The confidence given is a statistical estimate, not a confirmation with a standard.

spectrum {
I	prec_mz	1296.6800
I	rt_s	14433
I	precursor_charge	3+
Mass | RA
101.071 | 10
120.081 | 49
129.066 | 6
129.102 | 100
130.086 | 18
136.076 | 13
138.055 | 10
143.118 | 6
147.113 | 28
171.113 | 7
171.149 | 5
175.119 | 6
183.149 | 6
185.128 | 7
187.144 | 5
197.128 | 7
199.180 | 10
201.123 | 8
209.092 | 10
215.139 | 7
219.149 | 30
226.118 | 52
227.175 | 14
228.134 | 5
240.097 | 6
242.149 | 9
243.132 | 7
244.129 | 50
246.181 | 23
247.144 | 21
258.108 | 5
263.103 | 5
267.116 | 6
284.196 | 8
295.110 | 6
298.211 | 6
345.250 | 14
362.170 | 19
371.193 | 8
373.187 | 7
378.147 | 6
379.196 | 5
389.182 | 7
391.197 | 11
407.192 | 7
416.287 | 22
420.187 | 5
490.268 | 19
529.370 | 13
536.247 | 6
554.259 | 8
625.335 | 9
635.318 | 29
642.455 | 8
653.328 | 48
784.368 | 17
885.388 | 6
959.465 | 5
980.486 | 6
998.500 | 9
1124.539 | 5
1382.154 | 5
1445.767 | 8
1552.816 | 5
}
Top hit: VFDKYMTISGFQIEETIDRETSGN(deam)LEQLLLAVVK - 0.40 or VFDKYMTISGFQIEETIDRETSGNLEQLLLAVVK selected as M+1 - 0.30 or VFDKYMTISGFQ(deam)IEETIDRETSGNLEQLLLAVVK - 0.15 or VFDKYMTISGFQIEETIDRETSGNLEQ(deam)LLLAVVK - 0.05
Protein match: Annexin A5 (ANXA5, P08758)
Position in protein: 209-242
Species: Homo sapiens
Precursor neutral mass: 3887.018 Da
Matched peaks for the leading candidate: 129.102 y1-H2O; 244.129 internal-DK; 120.081 Imm-F; 653.328 b5; 219.149 a2; 635.318 b5-H2O; 147.113 y1; 246.181 y2; 416.287 y4; 247.144 b2; 362.170 b3; 490.268 b4; 130.086 y1-NH3; 784.368 b6; 345.250 y3; 227.175 internal-LL; 136.076 Imm-Y; 529.370 y5; 391.197 internal-FDK; 199.180 internal-LL-CO; 101.071 Imm-Q; 625.335 a5; 242.149 internal-QI; 998.500 b8; 554.259 internal-FDKY; 371.193 internal-QIE; 1445.767 y26(2+); 642.455 y6; 201.123 internal-IS; 284.196 internal-LAV; 407.192 internal-DKY; 171.113 internal-AV; 215.139 internal-TI; 185.128 internal-LA; 197.128 internal-TI-H2O; 243.132 internal-IE; 298.211 internal-LLA; 240.097 internal-EQ-H2O; 143.118 internal-AV-CO; 267.116 internal-YM-CO; 295.110 internal-YM; 980.486 b8-H2O; 258.108 internal-EQ; 420.187 internal-SGFQ; 263.103 internal-FD; 1124.539 b10-H2O; 1382.154 b24(2+); 187.144 internal-TI-CO; 1552.816 y28(2+)

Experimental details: The sample was obtained from Homo sapiens. The sample: material: primary fibroblasts; treatment: untreated control; extract: cytoplasmic fraction; method: LC-MS/MS data-dependent, Q Exactive, label-free. Proteins were cut into peptides with trypsin. The fragmentation method was HCD.